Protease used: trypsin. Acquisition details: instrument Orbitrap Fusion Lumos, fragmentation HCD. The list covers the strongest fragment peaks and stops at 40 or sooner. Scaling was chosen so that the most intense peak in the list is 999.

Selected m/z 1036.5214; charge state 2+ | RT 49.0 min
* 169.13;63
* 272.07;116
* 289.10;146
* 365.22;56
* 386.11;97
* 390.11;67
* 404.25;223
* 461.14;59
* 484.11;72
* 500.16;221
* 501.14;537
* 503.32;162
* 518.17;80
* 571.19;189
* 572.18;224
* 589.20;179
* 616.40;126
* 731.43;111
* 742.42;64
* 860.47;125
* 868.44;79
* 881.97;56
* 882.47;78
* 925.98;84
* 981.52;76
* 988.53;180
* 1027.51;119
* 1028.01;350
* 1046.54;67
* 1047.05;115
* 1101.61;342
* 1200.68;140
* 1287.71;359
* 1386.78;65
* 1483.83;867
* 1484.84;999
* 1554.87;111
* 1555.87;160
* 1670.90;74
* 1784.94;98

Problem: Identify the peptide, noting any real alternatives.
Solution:
1. QC[Carbamidomethyl]NDAPVSVLQEDIVGSLK [confident]

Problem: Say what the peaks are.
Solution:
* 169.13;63 ?
* 272.07;116 b2-NH3
* 289.10;146 b2
* 365.22;56 ?
* 386.11;97 b3-NH3
* 390.11;67 int(C[Carbamidomethyl]ND)
* 404.25;223 y4
* 461.14;59 int(C[Carbamidomethyl]NDA)
* 484.11;72 ?
* 500.16;221 b4-H2O
* 501.14;537 b4-NH3
* 503.32;162 y5
* 518.17;80 b4
* 571.19;189 b5-H2O
* 572.18;224 b5-NH3
* 589.20;179 b5
* 616.40;126 y6
* 731.43;111 y7
* 742.42;64 y14++
* 860.47;125 y8
* 868.44;79 ?
* 881.97;56 ?
* 882.47;78 ?
* 925.98;84 ?
* 981.52;76 ?
* 988.53;180 y9
* 1027.51;119 precursor-H2O++
* 1028.01;350 precursor-NH3++
* 1046.54;67 ?
* 1047.05;115 ?
* 1101.61;342 y10
* 1200.68;140 y11
* 1287.71;359 y12
* 1386.78;65 y13
* 1483.83;867 y14
* 1484.84;999 y14 13C
* 1554.87;111 y15
* 1555.87;160 y15 13C
* 1670.90;74 ?
* 1784.94;98 ?

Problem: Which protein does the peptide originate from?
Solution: Nipped-B-like protein (NIPBL, Q6KC79, Homo sapiens), residues 572 to 590.

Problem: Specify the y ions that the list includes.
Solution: y4, y5, y6, y7, y8, y9, y10, y11, y12, y13, y14 and y15.

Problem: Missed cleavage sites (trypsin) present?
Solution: None present.